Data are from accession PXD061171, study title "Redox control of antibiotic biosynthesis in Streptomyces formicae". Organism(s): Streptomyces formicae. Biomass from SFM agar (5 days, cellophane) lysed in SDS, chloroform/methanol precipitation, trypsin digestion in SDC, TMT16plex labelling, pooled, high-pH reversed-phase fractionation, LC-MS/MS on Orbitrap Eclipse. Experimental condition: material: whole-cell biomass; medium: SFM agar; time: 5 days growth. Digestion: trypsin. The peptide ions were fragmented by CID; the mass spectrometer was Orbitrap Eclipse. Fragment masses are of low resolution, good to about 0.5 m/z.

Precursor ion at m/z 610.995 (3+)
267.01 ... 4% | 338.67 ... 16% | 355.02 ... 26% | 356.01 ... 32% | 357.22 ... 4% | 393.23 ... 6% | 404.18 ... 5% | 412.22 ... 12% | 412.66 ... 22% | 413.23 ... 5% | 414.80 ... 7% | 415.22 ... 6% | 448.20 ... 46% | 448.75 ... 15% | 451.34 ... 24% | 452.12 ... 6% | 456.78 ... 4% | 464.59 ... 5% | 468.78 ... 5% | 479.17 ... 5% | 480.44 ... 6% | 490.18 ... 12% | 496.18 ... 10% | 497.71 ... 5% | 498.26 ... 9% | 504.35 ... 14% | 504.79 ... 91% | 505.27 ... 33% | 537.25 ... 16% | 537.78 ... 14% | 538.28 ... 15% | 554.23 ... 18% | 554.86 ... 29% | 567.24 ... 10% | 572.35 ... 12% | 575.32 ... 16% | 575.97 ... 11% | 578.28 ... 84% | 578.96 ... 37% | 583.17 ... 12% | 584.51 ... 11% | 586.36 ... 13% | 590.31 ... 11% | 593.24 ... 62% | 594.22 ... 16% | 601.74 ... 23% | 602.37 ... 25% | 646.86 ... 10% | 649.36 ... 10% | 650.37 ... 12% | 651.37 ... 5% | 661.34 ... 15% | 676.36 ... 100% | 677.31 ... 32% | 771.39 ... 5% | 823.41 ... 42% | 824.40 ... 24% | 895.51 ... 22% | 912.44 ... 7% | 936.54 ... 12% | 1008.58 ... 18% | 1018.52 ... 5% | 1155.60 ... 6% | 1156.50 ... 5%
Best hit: [+304.2071]-NEIYALFPAFADR
Match confidence: near certain, 99%
PTMs: a TMTpro tag on the N-terminus
Formula: C80[13C]7H128N18[15N]2O23
Explained intensity: 40%
Bonds covered: 6 of 12
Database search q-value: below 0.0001
Measured neutral mass: 1829.963 Da
Peak identities:
676.36,y6
338.67,y6 2+
823.41,y7
412.22,y7 2+
936.54,y8
468.78,y8 2+
504.35,y9 2+
661.34,b3
895.51,b5
448.20,b5 2+
1008.58,b6
505.27,b6 2+
1155.60,b7
578.28,b7 2+
771.39,b11 2+
490.18,y4-H2O
677.31,y6 M+1
1156.50,b7 M+1